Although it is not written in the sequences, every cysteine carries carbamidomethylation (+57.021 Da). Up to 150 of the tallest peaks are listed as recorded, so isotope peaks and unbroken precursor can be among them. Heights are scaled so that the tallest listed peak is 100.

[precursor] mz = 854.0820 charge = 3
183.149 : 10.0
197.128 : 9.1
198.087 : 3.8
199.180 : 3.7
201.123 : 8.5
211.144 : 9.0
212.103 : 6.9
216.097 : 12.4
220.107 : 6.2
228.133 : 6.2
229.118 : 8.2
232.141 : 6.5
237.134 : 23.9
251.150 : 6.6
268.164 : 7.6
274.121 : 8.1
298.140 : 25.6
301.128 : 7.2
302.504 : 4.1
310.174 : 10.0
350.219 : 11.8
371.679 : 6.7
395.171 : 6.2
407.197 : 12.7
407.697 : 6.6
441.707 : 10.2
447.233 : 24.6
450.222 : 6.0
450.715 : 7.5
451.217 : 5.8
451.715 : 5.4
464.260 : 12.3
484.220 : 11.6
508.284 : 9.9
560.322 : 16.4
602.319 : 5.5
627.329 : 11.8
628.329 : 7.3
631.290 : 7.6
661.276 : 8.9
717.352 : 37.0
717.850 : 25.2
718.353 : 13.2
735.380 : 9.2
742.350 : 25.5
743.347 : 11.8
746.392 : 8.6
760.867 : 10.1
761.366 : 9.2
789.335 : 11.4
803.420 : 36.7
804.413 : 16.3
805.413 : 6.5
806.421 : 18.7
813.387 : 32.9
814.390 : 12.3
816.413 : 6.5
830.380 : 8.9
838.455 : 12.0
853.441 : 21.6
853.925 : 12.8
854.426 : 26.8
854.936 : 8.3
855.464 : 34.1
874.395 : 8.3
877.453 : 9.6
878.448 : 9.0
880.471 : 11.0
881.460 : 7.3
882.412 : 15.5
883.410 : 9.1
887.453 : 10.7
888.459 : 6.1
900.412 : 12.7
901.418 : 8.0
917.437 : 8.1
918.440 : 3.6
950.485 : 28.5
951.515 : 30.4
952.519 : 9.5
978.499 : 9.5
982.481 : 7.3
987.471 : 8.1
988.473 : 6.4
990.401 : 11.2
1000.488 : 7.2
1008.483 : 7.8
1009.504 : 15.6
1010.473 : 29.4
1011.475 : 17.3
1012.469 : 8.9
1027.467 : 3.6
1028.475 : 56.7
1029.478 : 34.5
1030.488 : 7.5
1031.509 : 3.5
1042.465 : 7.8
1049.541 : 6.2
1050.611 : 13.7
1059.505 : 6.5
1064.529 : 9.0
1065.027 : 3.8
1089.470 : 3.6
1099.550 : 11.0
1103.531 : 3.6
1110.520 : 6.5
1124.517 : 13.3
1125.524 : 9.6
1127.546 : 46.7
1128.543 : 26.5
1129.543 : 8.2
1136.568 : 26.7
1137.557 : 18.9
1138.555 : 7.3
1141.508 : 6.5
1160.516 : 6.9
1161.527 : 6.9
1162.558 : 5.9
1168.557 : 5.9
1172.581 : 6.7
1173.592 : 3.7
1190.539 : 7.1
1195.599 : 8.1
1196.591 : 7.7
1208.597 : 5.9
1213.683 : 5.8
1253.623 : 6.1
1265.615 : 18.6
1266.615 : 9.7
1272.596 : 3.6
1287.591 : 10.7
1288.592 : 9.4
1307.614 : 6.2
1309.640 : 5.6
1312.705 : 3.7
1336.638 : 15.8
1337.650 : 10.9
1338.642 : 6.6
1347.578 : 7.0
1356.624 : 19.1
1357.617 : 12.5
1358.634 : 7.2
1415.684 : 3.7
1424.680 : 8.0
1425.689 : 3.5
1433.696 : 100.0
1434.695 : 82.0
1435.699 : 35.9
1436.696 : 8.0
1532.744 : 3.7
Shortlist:
1. VHLNYDASQVPAEWFGWLHYK [0.99]
Molecular formula: C123H166N30O31; Calculated monoisotopic mass: 2559.2335 Da; Protein's organism: Nasonia vitripennis; Neutral mass: 2559.224 Da
Annotated peaks: 197.128: internal-VP; 198.087: internal-SQ-H2O; 216.097: internal-SQ; 228.133: internal-LN; 237.134: b2; 251.150: internal-HL; 268.164: internal-VPA; 298.140: internal-PAE; 301.128: internal-HY; 310.174: y2; 350.219: b3; 371.679: b6++; 407.197: b7++; 407.697: b7++ 13C; 441.707: b8-H2O++; 447.233: y3; 450.715: b8++; 451.217: b8++ 13C; 451.715: b8++ 13C2; 464.260: b4; 484.220: internal-PAEW; 560.322: y4; 627.329: b5; 628.329: b5 13C; 631.290: internal-PAEWF; 717.352: y11++; 717.850: y11++ 13C; 718.353: y11++ 13C2; 742.350: b6; 743.347: b6 13C; 746.392: y5; 803.420: y6; 813.387: b7; 814.390: b7 13C; 882.412: b8-H2O; 883.410: b8-H2O 13C; 900.412: b8; 901.418: b8 13C; 950.485: y7; 1000.488: a9; 1010.473: b9-H2O; 1011.475: b9-H2O 13C; 1028.475: b9; 1029.478: b9 13C; 1030.488: b9 13C2; 1099.550: a10; 1110.520: b10-NH3; 1127.546: b10; 1128.543: b10 13C; 1129.543: b10 13C2; 1136.568: y8; 1162.558: y19++; 1265.615: y9; 1266.615: y9 13C; 1336.638: y10; 1337.650: y10 13C; 1338.642: y10 13C2; 1415.684: y11-H2O; 1424.680: b13; 1425.689: b13 13C; 1433.696: y11; 1434.695: y11 13C; 1435.699: y11 13C2; 1436.696: y11 13C3

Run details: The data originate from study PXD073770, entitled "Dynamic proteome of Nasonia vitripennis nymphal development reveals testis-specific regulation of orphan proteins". organism=Nasonia vitripennis. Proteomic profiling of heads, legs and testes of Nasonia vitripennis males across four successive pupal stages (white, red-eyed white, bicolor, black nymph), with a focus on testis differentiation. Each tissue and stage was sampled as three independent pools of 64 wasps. For digestion, trypsin was used. Spectra from Q Exactive HF.